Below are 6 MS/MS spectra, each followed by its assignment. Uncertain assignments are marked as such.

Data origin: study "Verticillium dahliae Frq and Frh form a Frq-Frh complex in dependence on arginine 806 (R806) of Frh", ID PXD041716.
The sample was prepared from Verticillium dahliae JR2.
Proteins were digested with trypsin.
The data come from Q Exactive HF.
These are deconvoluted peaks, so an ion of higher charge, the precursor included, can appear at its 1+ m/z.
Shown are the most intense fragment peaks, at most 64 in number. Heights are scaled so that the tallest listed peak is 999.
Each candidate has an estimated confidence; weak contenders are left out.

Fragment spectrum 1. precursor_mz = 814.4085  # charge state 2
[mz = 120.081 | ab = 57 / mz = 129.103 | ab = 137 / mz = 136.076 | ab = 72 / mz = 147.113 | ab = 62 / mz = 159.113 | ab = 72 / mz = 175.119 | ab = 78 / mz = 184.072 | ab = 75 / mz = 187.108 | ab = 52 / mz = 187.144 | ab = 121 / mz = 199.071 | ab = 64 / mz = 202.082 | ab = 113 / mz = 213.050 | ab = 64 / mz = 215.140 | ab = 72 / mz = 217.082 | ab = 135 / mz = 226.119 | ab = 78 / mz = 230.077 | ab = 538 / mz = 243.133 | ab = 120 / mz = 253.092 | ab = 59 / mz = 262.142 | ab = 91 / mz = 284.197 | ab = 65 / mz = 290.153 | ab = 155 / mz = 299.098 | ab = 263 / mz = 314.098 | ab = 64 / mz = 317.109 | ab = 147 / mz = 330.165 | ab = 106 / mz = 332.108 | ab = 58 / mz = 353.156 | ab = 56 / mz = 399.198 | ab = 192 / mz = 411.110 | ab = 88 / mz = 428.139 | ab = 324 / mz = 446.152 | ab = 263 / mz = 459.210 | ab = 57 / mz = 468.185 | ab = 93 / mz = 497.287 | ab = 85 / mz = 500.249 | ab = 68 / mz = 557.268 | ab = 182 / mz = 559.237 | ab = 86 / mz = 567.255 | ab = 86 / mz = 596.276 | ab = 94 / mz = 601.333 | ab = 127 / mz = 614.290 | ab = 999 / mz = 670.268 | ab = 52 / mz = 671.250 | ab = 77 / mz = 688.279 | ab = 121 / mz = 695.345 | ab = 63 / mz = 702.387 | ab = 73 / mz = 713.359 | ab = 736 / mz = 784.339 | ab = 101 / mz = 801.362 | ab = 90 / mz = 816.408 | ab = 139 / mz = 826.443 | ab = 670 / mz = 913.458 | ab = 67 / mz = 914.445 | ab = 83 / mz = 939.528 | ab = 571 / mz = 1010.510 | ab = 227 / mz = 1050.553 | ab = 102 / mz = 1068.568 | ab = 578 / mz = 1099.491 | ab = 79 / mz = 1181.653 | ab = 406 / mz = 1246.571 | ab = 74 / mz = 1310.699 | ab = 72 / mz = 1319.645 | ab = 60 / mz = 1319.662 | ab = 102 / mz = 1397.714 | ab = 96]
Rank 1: NDSELELLVGGTHDK selected as M+1
Reliability: 90%
Backbone bonds with an ion: 13 of 14; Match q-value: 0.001
Ions assigned:
[mz = 120.081 | ab = 57 | ann = n/a / mz = 129.103 | ab = 137 | ann = y1-H2O / mz = 136.076 | ab = 72 | ann = n/a / mz = 147.113 | ab = 62 | ann = y1 / mz = 159.113 | ab = 72 | ann = n/a / mz = 175.119 | ab = 78 | ann = n/a / mz = 184.072 | ab = 75 | ann = n/a / mz = 187.108 | ab = 52 | ann = n/a / mz = 187.144 | ab = 121 | ann = n/a / mz = 199.071 | ab = 64 | ann = int SE-H2O / mz = 202.082 | ab = 113 | ann = a2 / mz = 213.050 | ab = 64 | ann = b2-NH3 / mz = 215.140 | ab = 72 | ann = int EL-CO / mz = 217.082 | ab = 135 | ann = int SE / mz = 226.119 | ab = 78 | ann = n/a / mz = 230.077 | ab = 538 | ann = b2 / mz = 243.133 | ab = 120 | ann = int EL / mz = 253.092 | ab = 59 | ann = int HD / mz = 262.142 | ab = 91 | ann = y2 / mz = 284.197 | ab = 65 | ann = n/a / mz = 290.153 | ab = 155 | ann = n/a / mz = 299.098 | ab = 263 | ann = b3-H2O / mz = 314.098 | ab = 64 | ann = int DSE-H2O / mz = 317.109 | ab = 147 | ann = b3 / mz = 330.165 | ab = 106 | ann = int SEL / mz = 332.108 | ab = 58 | ann = int DSE / mz = 353.156 | ab = 56 | ann = int GGTH / mz = 399.198 | ab = 192 | ann = y3 / mz = 411.110 | ab = 88 | ann = n/a / mz = 428.139 | ab = 324 | ann = b4-H2O / mz = 446.152 | ab = 263 | ann = b4 / mz = 459.210 | ab = 57 | ann = int SELE / mz = 468.185 | ab = 93 | ann = n/a / mz = 497.287 | ab = 85 | ann = n/a / mz = 500.249 | ab = 68 | ann = y4 / mz = 557.268 | ab = 182 | ann = y5 / mz = 559.237 | ab = 86 | ann = b5 / mz = 567.255 | ab = 86 | ann = n/a / mz = 596.276 | ab = 94 | ann = y6-H2O / mz = 601.333 | ab = 127 | ann = n/a / mz = 614.290 | ab = 999 | ann = y6 / mz = 670.268 | ab = 52 | ann = b6-H2O / mz = 671.250 | ab = 77 | ann = b6-NH3 / mz = 688.279 | ab = 121 | ann = b6 / mz = 695.345 | ab = 63 | ann = y7-H2O / mz = 702.387 | ab = 73 | ann = n/a / mz = 713.359 | ab = 736 | ann = y7 / mz = 784.339 | ab = 101 | ann = b7-NH3 / mz = 801.362 | ab = 90 | ann = b7 / mz = 816.408 | ab = 139 | ann = n/a / mz = 826.443 | ab = 670 | ann = y8 / mz = 913.458 | ab = 67 | ann = n/a / mz = 914.445 | ab = 83 | ann = b8 / mz = 939.528 | ab = 571 | ann = y9 / mz = 1010.510 | ab = 227 | ann = n/a / mz = 1050.553 | ab = 102 | ann = y10-H2O / mz = 1068.568 | ab = 578 | ann = y10 / mz = 1099.491 | ab = 79 | ann = n/a / mz = 1181.653 | ab = 406 | ann = y11 / mz = 1246.571 | ab = 74 | ann = n/a / mz = 1310.699 | ab = 72 | ann = y12 / mz = 1319.645 | ab = 60 | ann = n/a / mz = 1319.662 | ab = 102 | ann = n/a / mz = 1397.714 | ab = 96 | ann = n/a]

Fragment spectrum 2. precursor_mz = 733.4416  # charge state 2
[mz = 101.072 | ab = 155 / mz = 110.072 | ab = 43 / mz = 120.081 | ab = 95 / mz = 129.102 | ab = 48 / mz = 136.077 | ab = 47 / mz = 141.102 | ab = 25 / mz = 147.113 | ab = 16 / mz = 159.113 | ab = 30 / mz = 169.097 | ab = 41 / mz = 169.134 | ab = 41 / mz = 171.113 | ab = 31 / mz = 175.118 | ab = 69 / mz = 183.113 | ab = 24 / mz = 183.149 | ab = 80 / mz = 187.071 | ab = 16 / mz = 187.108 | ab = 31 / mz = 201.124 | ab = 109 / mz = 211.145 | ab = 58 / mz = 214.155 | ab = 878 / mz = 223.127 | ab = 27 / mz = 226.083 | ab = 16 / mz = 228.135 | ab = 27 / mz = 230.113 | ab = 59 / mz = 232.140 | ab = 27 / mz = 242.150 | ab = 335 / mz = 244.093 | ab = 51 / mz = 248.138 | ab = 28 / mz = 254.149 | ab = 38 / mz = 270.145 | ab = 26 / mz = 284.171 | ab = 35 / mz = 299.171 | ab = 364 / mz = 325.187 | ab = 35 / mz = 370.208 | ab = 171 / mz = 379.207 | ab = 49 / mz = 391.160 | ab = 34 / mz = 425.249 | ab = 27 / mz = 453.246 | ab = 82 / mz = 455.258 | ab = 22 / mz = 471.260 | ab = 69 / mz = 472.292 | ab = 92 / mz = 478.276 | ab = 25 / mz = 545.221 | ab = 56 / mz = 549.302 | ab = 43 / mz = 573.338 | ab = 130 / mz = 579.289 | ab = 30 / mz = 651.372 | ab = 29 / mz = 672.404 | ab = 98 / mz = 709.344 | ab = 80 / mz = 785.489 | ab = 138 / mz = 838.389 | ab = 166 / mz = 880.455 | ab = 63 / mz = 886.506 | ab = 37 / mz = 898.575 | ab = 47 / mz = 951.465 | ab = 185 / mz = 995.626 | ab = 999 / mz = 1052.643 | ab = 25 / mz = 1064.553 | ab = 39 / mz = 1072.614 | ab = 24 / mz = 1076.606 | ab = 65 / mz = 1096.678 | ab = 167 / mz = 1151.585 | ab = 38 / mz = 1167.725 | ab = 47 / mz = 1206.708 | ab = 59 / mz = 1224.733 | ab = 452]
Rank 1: [Carbamidomethyl]-ALGATPILVTPLSR
Reliability: 70%
Ions assigned:
[mz = 101.072 | ab = 155 | ann = a1 / mz = 110.072 | ab = 43 | ann = n/a / mz = 120.081 | ab = 95 | ann = n/a / mz = 129.102 | ab = 48 | ann = n/a / mz = 136.077 | ab = 47 | ann = n/a / mz = 141.102 | ab = 25 | ann = n/a / mz = 147.113 | ab = 16 | ann = n/a / mz = 159.113 | ab = 30 | ann = n/a / mz = 169.097 | ab = 41 | ann = n/a / mz = 169.134 | ab = 41 | ann = n/a / mz = 171.113 | ab = 31 | ann = int LG / mz = 175.118 | ab = 69 | ann = y1 / mz = 183.113 | ab = 24 | ann = int VT-H2O / mz = 183.149 | ab = 80 | ann = int PI-CO / mz = 187.071 | ab = 16 | ann = n/a / mz = 187.108 | ab = 31 | ann = n/a / mz = 201.124 | ab = 109 | ann = int VT / mz = 211.145 | ab = 58 | ann = int PI / mz = 214.155 | ab = 878 | ann = a2 / mz = 223.127 | ab = 27 | ann = n/a / mz = 226.083 | ab = 16 | ann = n/a / mz = 228.135 | ab = 27 | ann = n/a / mz = 230.113 | ab = 59 | ann = int GAT / mz = 232.140 | ab = 27 | ann = n/a / mz = 242.150 | ab = 335 | ann = b2 / mz = 244.093 | ab = 51 | ann = n/a / mz = 248.138 | ab = 28 | ann = n/a / mz = 254.149 | ab = 38 | ann = n/a / mz = 270.145 | ab = 26 | ann = int ATP / mz = 284.171 | ab = 35 | ann = n/a / mz = 299.171 | ab = 364 | ann = b3 / mz = 325.187 | ab = 35 | ann = n/a / mz = 370.208 | ab = 171 | ann = b4 / mz = 379.207 | ab = 49 | ann = n/a / mz = 391.160 | ab = 34 | ann = n/a / mz = 425.249 | ab = 27 | ann = n/a / mz = 453.246 | ab = 82 | ann = b5-H2O / mz = 455.258 | ab = 22 | ann = y4-NH3 / mz = 471.260 | ab = 69 | ann = b5 / mz = 472.292 | ab = 92 | ann = y4 / mz = 478.276 | ab = 25 | ann = n/a / mz = 545.221 | ab = 56 | ann = n/a / mz = 549.302 | ab = 43 | ann = n/a / mz = 573.338 | ab = 130 | ann = y5 / mz = 579.289 | ab = 30 | ann = n/a / mz = 651.372 | ab = 29 | ann = n/a / mz = 672.404 | ab = 98 | ann = y6 / mz = 709.344 | ab = 80 | ann = n/a / mz = 785.489 | ab = 138 | ann = y7 / mz = 838.389 | ab = 166 | ann = n/a / mz = 880.455 | ab = 63 | ann = n/a / mz = 886.506 | ab = 37 | ann = n/a / mz = 898.575 | ab = 47 | ann = y8 / mz = 951.465 | ab = 185 | ann = n/a / mz = 995.626 | ab = 999 | ann = y9 / mz = 1052.643 | ab = 25 | ann = n/a / mz = 1064.553 | ab = 39 | ann = n/a / mz = 1072.614 | ab = 24 | ann = n/a / mz = 1076.606 | ab = 65 | ann = n/a / mz = 1096.678 | ab = 167 | ann = y10 / mz = 1151.585 | ab = 38 | ann = n/a / mz = 1167.725 | ab = 47 | ann = y11 / mz = 1206.708 | ab = 59 | ann = y12-H2O / mz = 1224.733 | ab = 452 | ann = y12]

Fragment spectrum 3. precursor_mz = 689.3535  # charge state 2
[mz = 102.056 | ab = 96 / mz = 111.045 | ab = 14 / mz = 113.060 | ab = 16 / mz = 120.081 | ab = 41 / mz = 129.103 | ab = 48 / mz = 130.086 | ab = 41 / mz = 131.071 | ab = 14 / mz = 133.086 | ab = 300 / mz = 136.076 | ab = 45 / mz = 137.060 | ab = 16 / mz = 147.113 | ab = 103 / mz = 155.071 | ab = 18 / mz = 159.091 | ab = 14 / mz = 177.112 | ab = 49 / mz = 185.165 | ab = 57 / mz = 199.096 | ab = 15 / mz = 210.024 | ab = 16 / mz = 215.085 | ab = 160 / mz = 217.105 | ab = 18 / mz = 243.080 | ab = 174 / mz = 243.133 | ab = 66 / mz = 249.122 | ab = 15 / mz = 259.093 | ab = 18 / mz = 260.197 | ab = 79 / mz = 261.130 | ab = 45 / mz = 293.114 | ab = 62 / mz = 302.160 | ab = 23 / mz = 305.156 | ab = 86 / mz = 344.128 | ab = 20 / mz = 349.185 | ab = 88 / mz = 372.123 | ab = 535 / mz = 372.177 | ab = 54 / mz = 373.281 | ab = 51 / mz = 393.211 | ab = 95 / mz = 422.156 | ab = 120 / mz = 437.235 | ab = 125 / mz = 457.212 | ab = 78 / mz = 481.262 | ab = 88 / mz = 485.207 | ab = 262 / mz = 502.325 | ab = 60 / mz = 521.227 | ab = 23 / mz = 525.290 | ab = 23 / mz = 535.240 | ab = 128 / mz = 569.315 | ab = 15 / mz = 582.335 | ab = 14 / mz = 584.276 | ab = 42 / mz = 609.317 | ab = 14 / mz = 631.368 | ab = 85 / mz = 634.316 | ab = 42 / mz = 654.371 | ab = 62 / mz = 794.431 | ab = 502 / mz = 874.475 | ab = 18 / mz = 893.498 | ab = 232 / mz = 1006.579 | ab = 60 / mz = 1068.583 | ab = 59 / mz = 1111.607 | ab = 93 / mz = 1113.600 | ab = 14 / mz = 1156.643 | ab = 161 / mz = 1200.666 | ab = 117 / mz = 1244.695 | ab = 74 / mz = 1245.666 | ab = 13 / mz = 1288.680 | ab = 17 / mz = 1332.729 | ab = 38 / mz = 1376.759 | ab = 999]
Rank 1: C[Pyro-carbamidomethyl]VELVYEELIK
Reliability: 75%
Ions assigned:
[mz = 102.056 | ab = 96 | ann = immonium E / mz = 111.045 | ab = 14 | ann = n/a / mz = 113.060 | ab = 16 | ann = n/a / mz = 120.081 | ab = 41 | ann = n/a / mz = 129.103 | ab = 48 | ann = y1-H2O / mz = 130.086 | ab = 41 | ann = y1-NH3 / mz = 131.071 | ab = 14 | ann = n/a / mz = 133.086 | ab = 300 | ann = n/a / mz = 136.076 | ab = 45 | ann = immonium Y / mz = 137.060 | ab = 16 | ann = n/a / mz = 147.113 | ab = 103 | ann = y1 / mz = 155.071 | ab = 18 | ann = n/a / mz = 159.091 | ab = 14 | ann = n/a / mz = 177.112 | ab = 49 | ann = n/a / mz = 185.165 | ab = 57 | ann = n/a / mz = 199.096 | ab = 15 | ann = n/a / mz = 210.024 | ab = 16 | ann = n/a / mz = 215.085 | ab = 160 | ann = a2 / mz = 217.105 | ab = 18 | ann = n/a / mz = 243.080 | ab = 174 | ann = b2 / mz = 243.133 | ab = 66 | ann = int EL / mz = 249.122 | ab = 15 | ann = n/a / mz = 259.093 | ab = 18 | ann = int EE / mz = 260.197 | ab = 79 | ann = y2 / mz = 261.130 | ab = 45 | ann = n/a / mz = 293.114 | ab = 62 | ann = int YE / mz = 302.160 | ab = 23 | ann = n/a / mz = 305.156 | ab = 86 | ann = n/a / mz = 344.128 | ab = 20 | ann = a3 / mz = 349.185 | ab = 88 | ann = n/a / mz = 372.123 | ab = 535 | ann = b3 / mz = 372.177 | ab = 54 | ann = int EEL / mz = 373.281 | ab = 51 | ann = y3 / mz = 393.211 | ab = 95 | ann = n/a / mz = 422.156 | ab = 120 | ann = int YEE / mz = 437.235 | ab = 125 | ann = n/a / mz = 457.212 | ab = 78 | ann = a4 / mz = 481.262 | ab = 88 | ann = n/a / mz = 485.207 | ab = 262 | ann = b4 / mz = 502.325 | ab = 60 | ann = y4 / mz = 521.227 | ab = 23 | ann = int VYEE / mz = 525.290 | ab = 23 | ann = n/a / mz = 535.240 | ab = 128 | ann = int YEEL / mz = 569.315 | ab = 15 | ann = n/a / mz = 582.335 | ab = 14 | ann = n/a / mz = 584.276 | ab = 42 | ann = b5 / mz = 609.317 | ab = 14 | ann = n/a / mz = 631.368 | ab = 85 | ann = y5 / mz = 634.316 | ab = 42 | ann = n/a / mz = 654.371 | ab = 62 | ann = n/a / mz = 794.431 | ab = 502 | ann = y6 / mz = 874.475 | ab = 18 | ann = n/a / mz = 893.498 | ab = 232 | ann = y7 / mz = 1006.579 | ab = 60 | ann = y8 / mz = 1068.583 | ab = 59 | ann = n/a / mz = 1111.607 | ab = 93 | ann = n/a / mz = 1113.600 | ab = 14 | ann = n/a / mz = 1156.643 | ab = 161 | ann = n/a / mz = 1200.666 | ab = 117 | ann = n/a / mz = 1244.695 | ab = 74 | ann = n/a / mz = 1245.666 | ab = 13 | ann = n/a / mz = 1288.680 | ab = 17 | ann = n/a / mz = 1332.729 | ab = 38 | ann = n/a / mz = 1376.759 | ab = 999 | ann = n/a]

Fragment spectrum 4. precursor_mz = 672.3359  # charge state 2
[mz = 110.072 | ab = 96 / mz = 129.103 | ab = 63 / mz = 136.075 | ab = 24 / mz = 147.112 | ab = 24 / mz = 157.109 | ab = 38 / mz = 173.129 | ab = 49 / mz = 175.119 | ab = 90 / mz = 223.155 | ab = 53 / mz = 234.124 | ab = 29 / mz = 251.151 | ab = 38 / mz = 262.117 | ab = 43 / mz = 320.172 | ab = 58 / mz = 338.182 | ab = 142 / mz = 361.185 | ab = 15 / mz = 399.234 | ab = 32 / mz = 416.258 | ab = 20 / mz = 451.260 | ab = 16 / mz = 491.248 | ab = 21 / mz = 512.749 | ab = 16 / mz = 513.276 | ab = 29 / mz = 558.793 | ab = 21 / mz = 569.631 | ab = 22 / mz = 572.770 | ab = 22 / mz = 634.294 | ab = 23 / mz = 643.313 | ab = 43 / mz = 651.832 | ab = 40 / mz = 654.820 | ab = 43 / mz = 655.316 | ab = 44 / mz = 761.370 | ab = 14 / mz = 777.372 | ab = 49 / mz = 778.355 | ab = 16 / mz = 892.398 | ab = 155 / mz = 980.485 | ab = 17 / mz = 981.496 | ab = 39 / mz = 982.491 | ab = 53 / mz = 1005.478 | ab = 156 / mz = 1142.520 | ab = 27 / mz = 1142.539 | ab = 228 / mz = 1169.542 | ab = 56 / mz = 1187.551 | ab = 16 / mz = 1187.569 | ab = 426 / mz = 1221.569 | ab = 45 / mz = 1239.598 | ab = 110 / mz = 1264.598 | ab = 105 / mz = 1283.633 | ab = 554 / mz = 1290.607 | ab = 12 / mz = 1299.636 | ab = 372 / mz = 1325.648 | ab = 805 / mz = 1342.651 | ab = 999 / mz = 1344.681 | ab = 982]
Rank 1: SIHIDNC[Carbamidomethyl]GTGIR selected as M+1
Reliability: 80%
Ions assigned:
[mz = 110.072 | ab = 96 | ann = immonium H / mz = 129.103 | ab = 63 | ann = n/a / mz = 136.075 | ab = 24 | ann = n/a / mz = 147.112 | ab = 24 | ann = n/a / mz = 157.109 | ab = 38 | ann = y1-H2O / mz = 173.129 | ab = 49 | ann = a2 / mz = 175.119 | ab = 90 | ann = y1 / mz = 223.155 | ab = 53 | ann = n/a / mz = 234.124 | ab = 29 | ann = n/a / mz = 251.151 | ab = 38 | ann = n/a / mz = 262.117 | ab = 43 | ann = n/a / mz = 320.172 | ab = 58 | ann = b3-H2O / mz = 338.182 | ab = 142 | ann = b3 / mz = 361.185 | ab = 15 | ann = n/a / mz = 399.234 | ab = 32 | ann = n/a / mz = 416.258 | ab = 20 | ann = n/a / mz = 451.260 | ab = 16 | ann = n/a / mz = 491.248 | ab = 21 | ann = n/a / mz = 512.749 | ab = 16 | ann = n/a / mz = 513.276 | ab = 29 | ann = n/a / mz = 558.793 | ab = 21 | ann = n/a / mz = 569.631 | ab = 22 | ann = n/a / mz = 572.770 | ab = 22 | ann = n/a / mz = 634.294 | ab = 23 | ann = n/a / mz = 643.313 | ab = 43 | ann = n/a / mz = 651.832 | ab = 40 | ann = n/a / mz = 654.820 | ab = 43 | ann = n/a / mz = 655.316 | ab = 44 | ann = n/a / mz = 761.370 | ab = 14 | ann = n/a / mz = 777.372 | ab = 49 | ann = y7 / mz = 778.355 | ab = 16 | ann = n/a / mz = 892.398 | ab = 155 | ann = y8 / mz = 980.485 | ab = 17 | ann = n/a / mz = 981.496 | ab = 39 | ann = n/a / mz = 982.491 | ab = 53 | ann = n/a / mz = 1005.478 | ab = 156 | ann = y9 / mz = 1142.520 | ab = 27 | ann = n/a / mz = 1142.539 | ab = 228 | ann = y10 / mz = 1169.542 | ab = 56 | ann = n/a / mz = 1187.551 | ab = 16 | ann = n/a / mz = 1187.569 | ab = 426 | ann = n/a / mz = 1221.569 | ab = 45 | ann = n/a / mz = 1239.598 | ab = 110 | ann = n/a / mz = 1264.598 | ab = 105 | ann = n/a / mz = 1283.633 | ab = 554 | ann = n/a / mz = 1290.607 | ab = 12 | ann = n/a / mz = 1299.636 | ab = 372 | ann = n/a / mz = 1325.648 | ab = 805 | ann = n/a / mz = 1342.651 | ab = 999 | ann = precursor / mz = 1344.681 | ab = 982 | ann = n/a]

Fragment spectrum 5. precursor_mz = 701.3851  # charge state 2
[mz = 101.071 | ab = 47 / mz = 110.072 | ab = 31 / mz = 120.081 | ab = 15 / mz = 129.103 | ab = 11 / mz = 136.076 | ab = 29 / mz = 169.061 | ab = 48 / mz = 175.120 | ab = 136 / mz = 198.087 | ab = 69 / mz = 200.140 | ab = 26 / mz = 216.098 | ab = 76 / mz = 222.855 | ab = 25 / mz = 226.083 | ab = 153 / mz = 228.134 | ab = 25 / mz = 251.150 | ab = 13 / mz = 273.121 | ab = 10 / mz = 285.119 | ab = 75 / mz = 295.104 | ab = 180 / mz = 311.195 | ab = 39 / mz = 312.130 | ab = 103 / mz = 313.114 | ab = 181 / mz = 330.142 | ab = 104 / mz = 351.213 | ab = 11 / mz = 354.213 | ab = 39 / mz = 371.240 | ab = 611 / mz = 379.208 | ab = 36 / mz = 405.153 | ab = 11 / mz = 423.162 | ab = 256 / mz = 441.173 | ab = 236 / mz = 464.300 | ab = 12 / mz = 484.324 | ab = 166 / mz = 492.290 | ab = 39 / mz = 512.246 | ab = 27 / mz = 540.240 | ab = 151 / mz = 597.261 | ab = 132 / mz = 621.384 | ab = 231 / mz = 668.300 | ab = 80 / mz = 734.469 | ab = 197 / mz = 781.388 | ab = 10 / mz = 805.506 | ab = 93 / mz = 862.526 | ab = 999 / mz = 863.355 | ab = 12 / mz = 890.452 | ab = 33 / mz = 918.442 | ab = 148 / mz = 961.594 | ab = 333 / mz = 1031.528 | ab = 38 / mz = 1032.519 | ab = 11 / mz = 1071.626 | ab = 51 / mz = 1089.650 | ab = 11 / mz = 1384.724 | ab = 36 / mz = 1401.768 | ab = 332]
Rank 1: AN[Ammonia-loss]GSQVGALHIPVR
Reliability: 75%
Ions assigned:
[mz = 101.071 | ab = 47 | ann = immonium Q / mz = 110.072 | ab = 31 | ann = immonium H / mz = 120.081 | ab = 15 | ann = n/a / mz = 129.103 | ab = 11 | ann = n/a / mz = 136.076 | ab = 29 | ann = n/a / mz = 169.061 | ab = 48 | ann = b2 / mz = 175.120 | ab = 136 | ann = y1 / mz = 198.087 | ab = 69 | ann = a3 / mz = 200.140 | ab = 26 | ann = int QV-CO / mz = 216.098 | ab = 76 | ann = int SQ / mz = 222.855 | ab = 25 | ann = n/a / mz = 226.083 | ab = 153 | ann = b3 / mz = 228.134 | ab = 25 | ann = int QV / mz = 251.150 | ab = 13 | ann = int LH / mz = 273.121 | ab = 10 | ann = int GSQ / mz = 285.119 | ab = 75 | ann = a4 / mz = 295.104 | ab = 180 | ann = b4-H2O / mz = 311.195 | ab = 39 | ann = n/a / mz = 312.130 | ab = 103 | ann = n/a / mz = 313.114 | ab = 181 | ann = b4 / mz = 330.142 | ab = 104 | ann = n/a / mz = 351.213 | ab = 11 | ann = n/a / mz = 354.213 | ab = 39 | ann = y3-NH3 / mz = 371.240 | ab = 611 | ann = y3 / mz = 379.208 | ab = 36 | ann = int GALH / mz = 405.153 | ab = 11 | ann = n/a / mz = 423.162 | ab = 256 | ann = b5-H2O / mz = 441.173 | ab = 236 | ann = b5 / mz = 464.300 | ab = 12 | ann = n/a / mz = 484.324 | ab = 166 | ann = y4 / mz = 492.290 | ab = 39 | ann = n/a / mz = 512.246 | ab = 27 | ann = a6 / mz = 540.240 | ab = 151 | ann = b6 / mz = 597.261 | ab = 132 | ann = b7 / mz = 621.384 | ab = 231 | ann = y5 / mz = 668.300 | ab = 80 | ann = b8 / mz = 734.469 | ab = 197 | ann = y6 / mz = 781.388 | ab = 10 | ann = b9 / mz = 805.506 | ab = 93 | ann = y7 / mz = 862.526 | ab = 999 | ann = y8 / mz = 863.355 | ab = 12 | ann = n/a / mz = 890.452 | ab = 33 | ann = a10 / mz = 918.442 | ab = 148 | ann = b10 / mz = 961.594 | ab = 333 | ann = y9 / mz = 1031.528 | ab = 38 | ann = b11 / mz = 1032.519 | ab = 11 | ann = n/a / mz = 1071.626 | ab = 51 | ann = n/a / mz = 1089.650 | ab = 11 | ann = y10 / mz = 1384.724 | ab = 36 | ann = n/a / mz = 1401.768 | ab = 332 | ann = precursor]

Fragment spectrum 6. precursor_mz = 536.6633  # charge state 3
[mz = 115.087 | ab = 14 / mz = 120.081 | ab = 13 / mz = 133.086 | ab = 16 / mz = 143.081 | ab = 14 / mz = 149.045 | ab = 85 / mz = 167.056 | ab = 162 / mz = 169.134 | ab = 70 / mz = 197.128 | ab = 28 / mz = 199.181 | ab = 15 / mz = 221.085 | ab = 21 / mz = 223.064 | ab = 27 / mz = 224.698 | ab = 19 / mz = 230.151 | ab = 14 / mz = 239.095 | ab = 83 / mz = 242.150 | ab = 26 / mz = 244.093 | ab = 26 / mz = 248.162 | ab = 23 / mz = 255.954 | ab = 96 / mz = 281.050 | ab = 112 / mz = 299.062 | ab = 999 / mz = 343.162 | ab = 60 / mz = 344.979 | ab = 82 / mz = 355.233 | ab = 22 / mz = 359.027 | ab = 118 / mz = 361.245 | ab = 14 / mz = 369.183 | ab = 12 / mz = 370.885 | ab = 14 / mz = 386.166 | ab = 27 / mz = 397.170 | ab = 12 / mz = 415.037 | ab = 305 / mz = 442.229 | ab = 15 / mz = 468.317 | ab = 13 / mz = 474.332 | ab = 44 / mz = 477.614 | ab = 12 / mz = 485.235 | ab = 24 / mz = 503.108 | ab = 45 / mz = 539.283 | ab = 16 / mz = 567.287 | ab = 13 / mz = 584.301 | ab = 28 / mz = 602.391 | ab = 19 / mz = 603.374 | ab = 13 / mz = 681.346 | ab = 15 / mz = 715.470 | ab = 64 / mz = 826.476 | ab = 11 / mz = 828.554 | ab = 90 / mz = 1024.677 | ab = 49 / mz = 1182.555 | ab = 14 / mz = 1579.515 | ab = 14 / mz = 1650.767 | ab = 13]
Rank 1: AANEVVPVLLQLLTK
Reliability: 90%
Backbone bonds with an ion: 11 of 14; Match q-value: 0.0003; Taxon: Verticillium dahliae
Ions assigned:
[mz = 115.087 | ab = 14 | ann = a2 / mz = 120.081 | ab = 13 | ann = n/a / mz = 133.086 | ab = 16 | ann = n/a / mz = 143.081 | ab = 14 | ann = b2 / mz = 149.045 | ab = 85 | ann = n/a / mz = 167.056 | ab = 162 | ann = n/a / mz = 169.134 | ab = 70 | ann = n/a / mz = 197.128 | ab = 28 | ann = n/a / mz = 199.181 | ab = 15 | ann = n/a / mz = 221.085 | ab = 21 | ann = n/a / mz = 223.064 | ab = 27 | ann = n/a / mz = 224.698 | ab = 19 | ann = n/a / mz = 230.151 | ab = 14 | ann = y2-H2O / mz = 239.095 | ab = 83 | ann = n/a / mz = 242.150 | ab = 26 | ann = n/a / mz = 244.093 | ab = 26 | ann = n/a / mz = 248.162 | ab = 23 | ann = y2 / mz = 255.954 | ab = 96 | ann = n/a / mz = 281.050 | ab = 112 | ann = n/a / mz = 299.062 | ab = 999 | ann = n/a / mz = 343.162 | ab = 60 | ann = n/a / mz = 344.979 | ab = 82 | ann = n/a / mz = 355.233 | ab = 22 | ann = n/a / mz = 359.027 | ab = 118 | ann = n/a / mz = 361.245 | ab = 14 | ann = y3 / mz = 369.183 | ab = 12 | ann = n/a / mz = 370.885 | ab = 14 | ann = n/a / mz = 386.166 | ab = 27 | ann = b4 / mz = 397.170 | ab = 12 | ann = n/a / mz = 415.037 | ab = 305 | ann = n/a / mz = 442.229 | ab = 15 | ann = n/a / mz = 468.317 | ab = 13 | ann = n/a / mz = 474.332 | ab = 44 | ann = y4 / mz = 477.614 | ab = 12 | ann = n/a / mz = 485.235 | ab = 24 | ann = b5 / mz = 503.108 | ab = 45 | ann = n/a / mz = 539.283 | ab = 16 | ann = n/a / mz = 567.287 | ab = 13 | ann = n/a / mz = 584.301 | ab = 28 | ann = b6 / mz = 602.391 | ab = 19 | ann = y5 / mz = 603.374 | ab = 13 | ann = n/a / mz = 681.346 | ab = 15 | ann = b7 / mz = 715.470 | ab = 64 | ann = y6 / mz = 826.476 | ab = 11 | ann = n/a / mz = 828.554 | ab = 90 | ann = y7 / mz = 1024.677 | ab = 49 | ann = y9 / mz = 1182.555 | ab = 14 | ann = n/a / mz = 1579.515 | ab = 14 | ann = n/a / mz = 1650.767 | ab = 13 | ann = n/a]